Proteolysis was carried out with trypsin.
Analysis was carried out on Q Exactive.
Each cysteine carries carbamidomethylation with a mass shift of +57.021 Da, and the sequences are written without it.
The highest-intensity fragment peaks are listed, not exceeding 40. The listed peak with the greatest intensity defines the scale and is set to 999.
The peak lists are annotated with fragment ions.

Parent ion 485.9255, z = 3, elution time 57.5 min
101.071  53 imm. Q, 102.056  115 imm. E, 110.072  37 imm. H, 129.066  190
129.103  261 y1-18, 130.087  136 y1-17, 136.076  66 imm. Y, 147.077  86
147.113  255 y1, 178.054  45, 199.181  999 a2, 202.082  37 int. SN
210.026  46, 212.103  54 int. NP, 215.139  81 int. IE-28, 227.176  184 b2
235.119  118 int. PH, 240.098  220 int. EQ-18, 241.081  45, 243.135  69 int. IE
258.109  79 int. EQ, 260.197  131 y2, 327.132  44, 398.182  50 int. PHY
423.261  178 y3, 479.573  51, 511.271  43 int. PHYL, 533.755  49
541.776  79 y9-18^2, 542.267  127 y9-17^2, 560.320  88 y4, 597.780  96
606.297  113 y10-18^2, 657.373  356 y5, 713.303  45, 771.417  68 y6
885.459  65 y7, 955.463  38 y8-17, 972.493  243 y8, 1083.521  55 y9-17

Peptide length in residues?
The peptide has 12 residues.

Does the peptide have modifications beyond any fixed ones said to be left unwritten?
Negative.

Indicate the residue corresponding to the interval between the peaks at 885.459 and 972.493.
The separation is 87.034, consistent with serine (S) at residue mass 87.032.

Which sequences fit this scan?
LIEQSNNPHYLK (prob. 99%)